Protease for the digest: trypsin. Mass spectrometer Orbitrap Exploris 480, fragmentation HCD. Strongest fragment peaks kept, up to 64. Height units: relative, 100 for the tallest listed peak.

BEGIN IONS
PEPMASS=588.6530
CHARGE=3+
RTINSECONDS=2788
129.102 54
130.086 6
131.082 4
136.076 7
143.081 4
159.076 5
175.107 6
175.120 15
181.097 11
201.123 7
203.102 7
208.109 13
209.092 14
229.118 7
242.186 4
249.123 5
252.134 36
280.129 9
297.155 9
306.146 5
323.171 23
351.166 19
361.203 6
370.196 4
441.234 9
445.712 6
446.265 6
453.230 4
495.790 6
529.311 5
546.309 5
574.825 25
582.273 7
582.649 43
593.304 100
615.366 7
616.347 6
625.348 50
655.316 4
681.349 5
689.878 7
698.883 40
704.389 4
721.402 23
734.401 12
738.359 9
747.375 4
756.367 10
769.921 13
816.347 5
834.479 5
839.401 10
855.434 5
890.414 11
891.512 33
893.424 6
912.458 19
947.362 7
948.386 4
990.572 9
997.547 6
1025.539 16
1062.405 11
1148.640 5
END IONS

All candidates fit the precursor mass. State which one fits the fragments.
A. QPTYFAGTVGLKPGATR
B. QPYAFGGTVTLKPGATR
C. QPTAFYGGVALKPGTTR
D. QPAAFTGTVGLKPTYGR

QPAAFTGTVGLKPTYGR, labeled D. Number of matched b and y ions: 2 for A, 2 for B, 2 for C and 16 for D.

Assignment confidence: high, 99%
Peak identities:
131.082,int. TG-28
136.076,immonium Y
143.081,int. AA
159.076,int. TG
175.120,y1
201.123,int. TV
208.109,b2-18
209.092,b2-17
242.186,int. LK
249.123,int. FT
280.129,b3-17
297.155,b3
306.146,int. FTG
351.166,b4-17
361.203,y6^2+
495.790,y9^2+
546.309,y10^2+
574.825,y11^2+
582.649,precursor-18^3+
593.304,y5
616.347,y12-18^2+
625.348,y12^2+
655.316,b7-18
689.878,y13-18^2+
698.883,y13^2+
721.402,y6
734.401,y14^2+
756.367,b8-18
769.921,y15^2+
834.479,y7
855.434,b9-18
891.512,y8
912.458,b10-18
990.572,y9
1025.539,b11-18
1148.640,y11